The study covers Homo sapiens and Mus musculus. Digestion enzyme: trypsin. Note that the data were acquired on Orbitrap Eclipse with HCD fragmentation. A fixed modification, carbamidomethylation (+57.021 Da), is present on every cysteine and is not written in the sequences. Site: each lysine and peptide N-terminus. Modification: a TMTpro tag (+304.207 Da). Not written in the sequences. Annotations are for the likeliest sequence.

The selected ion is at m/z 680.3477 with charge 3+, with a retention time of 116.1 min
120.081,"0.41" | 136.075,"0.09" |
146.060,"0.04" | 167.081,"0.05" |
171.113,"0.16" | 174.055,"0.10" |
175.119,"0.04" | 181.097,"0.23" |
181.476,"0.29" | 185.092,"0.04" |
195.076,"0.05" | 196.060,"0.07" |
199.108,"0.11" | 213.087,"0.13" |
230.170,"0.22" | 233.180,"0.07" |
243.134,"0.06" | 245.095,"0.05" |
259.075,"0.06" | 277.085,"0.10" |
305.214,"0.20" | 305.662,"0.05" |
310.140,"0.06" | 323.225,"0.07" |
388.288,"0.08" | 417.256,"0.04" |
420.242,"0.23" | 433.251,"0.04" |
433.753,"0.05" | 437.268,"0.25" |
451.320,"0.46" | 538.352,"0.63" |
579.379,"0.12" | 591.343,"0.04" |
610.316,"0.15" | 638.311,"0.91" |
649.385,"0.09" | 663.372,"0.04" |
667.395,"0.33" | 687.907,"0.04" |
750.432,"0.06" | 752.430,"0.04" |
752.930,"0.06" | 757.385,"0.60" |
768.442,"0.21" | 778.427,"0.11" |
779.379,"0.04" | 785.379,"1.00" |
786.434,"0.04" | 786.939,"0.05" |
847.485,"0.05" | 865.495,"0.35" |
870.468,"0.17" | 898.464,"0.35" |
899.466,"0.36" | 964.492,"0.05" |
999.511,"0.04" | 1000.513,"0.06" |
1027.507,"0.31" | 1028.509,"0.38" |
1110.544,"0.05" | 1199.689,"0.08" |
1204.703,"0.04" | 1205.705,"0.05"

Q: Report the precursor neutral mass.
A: It is 2038.021 Da, since (m/z − 1.00728) × 3 gives that value.

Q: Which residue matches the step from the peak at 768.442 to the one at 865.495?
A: The interval measures 97.053 and matches proline (P), residue mass 97.053.

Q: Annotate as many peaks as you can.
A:
- 451.320: y1+ +K
- 538.352: y2+ +S
- 667.395: y3+ +E
- 768.442: y4+ +T
- 865.495: y5+ +P
- 433.251: y5++
- 420.242: b1+ +D
- 638.311: b2+ +W[+31.9898]
- 785.379: b3+ +F
- 898.464: b4+ +I
- 1027.507: b5+ +E
- 649.385: y3-H2O+
- 750.432: y4-H2O+
- 847.485: y5-H2O+
- 1110.544: b6-CH4SO+
- 610.316: a2+
- 757.385: a3+
- 870.468: a4+
- 999.511: a5+
- 171.113: internal PT-CO
- 181.097: internal PT-H2O
- 199.108: internal PT
- 243.134: internal IE
- 245.095: internal M[+15.9949]P
- 259.075: internal EM[+15.9949]-H2O
- 277.085: internal EM[+15.9949]
- 120.081: imm. F
- 305.214: intact tag
- 899.466: b4+ M+1
- 1028.509: b5+ M+1

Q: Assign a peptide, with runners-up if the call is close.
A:
1. DW[+31.9898]FIEM[+15.9949]PTESK (prob. 90%)

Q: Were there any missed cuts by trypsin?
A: There are none.

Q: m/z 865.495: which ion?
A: The peak at m/z 865.495 is assigned to y5+, which represents the last 5 residues (PTESK), charge 1+.

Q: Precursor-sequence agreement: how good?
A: That is an error of -0.1 ppm, since the calculated m/z is 680.3478.